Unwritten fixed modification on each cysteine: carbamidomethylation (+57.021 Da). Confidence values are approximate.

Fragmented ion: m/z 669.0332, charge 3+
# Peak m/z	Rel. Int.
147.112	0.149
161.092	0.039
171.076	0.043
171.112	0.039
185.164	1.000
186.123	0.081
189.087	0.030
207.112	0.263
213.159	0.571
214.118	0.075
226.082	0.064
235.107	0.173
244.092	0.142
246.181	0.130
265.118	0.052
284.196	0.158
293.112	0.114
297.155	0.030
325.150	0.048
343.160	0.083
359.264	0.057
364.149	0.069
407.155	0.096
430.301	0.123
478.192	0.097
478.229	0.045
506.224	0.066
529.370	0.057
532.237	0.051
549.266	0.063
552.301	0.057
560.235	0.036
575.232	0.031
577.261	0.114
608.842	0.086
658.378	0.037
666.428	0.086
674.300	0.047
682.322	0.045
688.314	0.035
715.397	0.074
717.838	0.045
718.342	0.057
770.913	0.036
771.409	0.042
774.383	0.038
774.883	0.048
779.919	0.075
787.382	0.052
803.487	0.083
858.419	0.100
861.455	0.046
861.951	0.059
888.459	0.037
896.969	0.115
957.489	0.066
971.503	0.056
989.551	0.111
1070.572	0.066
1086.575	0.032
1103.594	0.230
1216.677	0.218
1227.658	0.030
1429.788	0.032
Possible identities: {"IVAYENVINGEHHVALVK": "very strong, 99%"}
PTMs: none
Formula: C91H145N25O26
Precursor error: -0.7 ppm
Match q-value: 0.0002
Protein's organism: Acetivibrio thermocellus
Residues the ladder does not order: I1-V2, G10-E11
Marked peaks: 147.112 y1 +K, 246.181 y2 +V, 359.264 y3 +L, 430.301 y4 +A, 529.370 y5 +V, 666.428 y6 +H, 803.487 y7 +H, 989.551 y9 +GE, 1103.594 y10 +N, 552.301 y10++, 1216.677 y11 +I, 608.842 y11++, 658.378 y12++ +V, 1429.788 y13 +N, 715.397 y13++, 779.919 y14++ +E, 861.455 y15++ +Y, 896.969 y16++ +A, 213.159 b2 +IV, 284.196 b3 +A, 1086.575 y10-NH3, 770.913 y14-H2O++, 888.459 y16-NH3++, 771.409 b7-H2O, 185.164 a2, 171.112 int VA, 186.123 int NV-CO, 207.112 int AY-CO, 214.118 int NV, 226.082 int EN-H2O, 235.107 int AY, 244.092 int EN, 265.118 int YE-CO, 293.112 int YE, 325.150 int ENV-H2O, 343.160 int ENV, 364.149 int AYE, 407.155 int YEN, 478.192 int AYEN, 506.224 int YENV, 861.951 y15++ isotope

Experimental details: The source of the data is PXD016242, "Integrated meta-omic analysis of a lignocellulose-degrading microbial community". Sample details: organism: SEM1b microbial consortium (Ruminiclostridium thermocellum, Coprothermobacter proteolyticus, Methanothermobacter thermautotrophicus and others); material: cells from culture; medium: spruce cellulose medium; time: 18 h. Peptides were generated by digestion with trypsin. The measurements used Q Exactive as the mass spectrometer and HCD for fragmentation.